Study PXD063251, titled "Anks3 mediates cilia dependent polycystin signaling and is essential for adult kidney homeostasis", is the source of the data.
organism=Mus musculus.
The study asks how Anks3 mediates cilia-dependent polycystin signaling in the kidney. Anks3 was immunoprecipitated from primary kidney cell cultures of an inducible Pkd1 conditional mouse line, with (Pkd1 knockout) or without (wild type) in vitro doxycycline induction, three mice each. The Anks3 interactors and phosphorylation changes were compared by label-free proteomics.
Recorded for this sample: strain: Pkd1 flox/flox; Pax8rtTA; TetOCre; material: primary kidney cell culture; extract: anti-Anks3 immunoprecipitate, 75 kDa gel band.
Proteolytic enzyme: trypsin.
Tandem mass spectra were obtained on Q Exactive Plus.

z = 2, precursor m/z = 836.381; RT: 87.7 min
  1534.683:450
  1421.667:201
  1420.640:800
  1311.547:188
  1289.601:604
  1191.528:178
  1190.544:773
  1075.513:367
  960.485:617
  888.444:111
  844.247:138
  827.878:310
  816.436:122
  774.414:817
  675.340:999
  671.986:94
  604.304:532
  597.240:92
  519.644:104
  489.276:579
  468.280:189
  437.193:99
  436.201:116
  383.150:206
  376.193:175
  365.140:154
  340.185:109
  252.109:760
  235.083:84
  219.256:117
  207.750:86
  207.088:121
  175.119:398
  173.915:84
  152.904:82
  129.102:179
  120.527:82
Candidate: HNMVDDGSGGVEIWR
Estimated probability: 0.99
Share of listed intensity explained: 53%; Bonds covered: 9 of 14; Observed mass: 1670.747 Da; Specificity: one end was not made by the enzyme; Residues the ladder does not order: G7-S8, G9-I13
Ion assignments:
  1534.683:450 y14
  1421.667:201 ?
  1420.640:800 y13
  1311.547:188 b13
  1289.601:604 y12
  1191.528:178 ?
  1190.544:773 y11
  1075.513:367 y10
  960.485:617 y9
  888.444:111 ?
  844.247:138 ?
  827.878:310 p-NH3++
  816.436:122 y7
  774.414:817 ?
  675.340:999 ?
  671.986:94 ?
  604.304:532 ?
  597.240:92 b5
  519.644:104 ?
  489.276:579 ?
  468.280:189 ?
  437.193:99 ?
  436.201:116 ?
  383.150:206 b3
  376.193:175 ?
  365.140:154 b3-H2O
  340.185:109 ?
  252.109:760 b2
  235.083:84 b2-NH3
  219.256:117 ?
  207.750:86 ?
  207.088:121 ?
  175.119:398 y1
  173.915:84 ?
  152.904:82 ?
  129.102:179 ?
  120.527:82 ?